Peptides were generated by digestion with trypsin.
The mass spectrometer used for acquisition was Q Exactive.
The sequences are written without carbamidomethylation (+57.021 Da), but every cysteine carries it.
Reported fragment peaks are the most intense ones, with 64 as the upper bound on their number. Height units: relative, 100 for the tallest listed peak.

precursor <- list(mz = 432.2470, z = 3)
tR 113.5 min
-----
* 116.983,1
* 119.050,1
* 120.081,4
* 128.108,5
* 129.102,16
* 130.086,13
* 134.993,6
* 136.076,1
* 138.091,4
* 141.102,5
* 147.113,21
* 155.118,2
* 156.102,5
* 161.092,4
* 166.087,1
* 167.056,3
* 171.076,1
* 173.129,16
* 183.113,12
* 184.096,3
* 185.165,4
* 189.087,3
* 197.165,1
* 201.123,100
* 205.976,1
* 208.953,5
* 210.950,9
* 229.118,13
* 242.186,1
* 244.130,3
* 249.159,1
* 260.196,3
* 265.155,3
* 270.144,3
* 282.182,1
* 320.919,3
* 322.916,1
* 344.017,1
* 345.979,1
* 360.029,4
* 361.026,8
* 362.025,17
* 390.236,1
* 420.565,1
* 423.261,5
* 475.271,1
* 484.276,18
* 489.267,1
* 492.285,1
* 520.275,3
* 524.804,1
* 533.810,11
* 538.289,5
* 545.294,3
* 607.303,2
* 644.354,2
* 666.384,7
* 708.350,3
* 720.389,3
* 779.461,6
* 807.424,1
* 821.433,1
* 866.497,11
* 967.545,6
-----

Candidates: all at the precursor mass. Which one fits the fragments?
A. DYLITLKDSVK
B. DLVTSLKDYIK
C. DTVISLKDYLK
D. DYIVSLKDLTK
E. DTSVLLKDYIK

B, that is, DLVTSLKDYIK. Matched b and y fragment ions: 1 for A, 12 for B, 8 for C, 1 for D and 7 for E.

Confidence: secure, 99%
Fragment assignments:
147.11,y1
260.20,y2
423.26,y3
538.29,y4
666.38,y5
779.46,y6
390.24,y6^2
866.50,y7
967.55,y8
484.28,y8^2
533.81,y9^2
229.12,b2
129.10,y1-H2O
130.09,y1-NH3
242.19,y2-H2O
520.28,y4-H2O
475.27,y8-H2O^2
524.80,y9-H2O^2
201.12,a2
161.09,internal TS-CO
171.08,internal TS-H2O
189.09,internal TS
244.13,internal KD
136.08,Imm-Y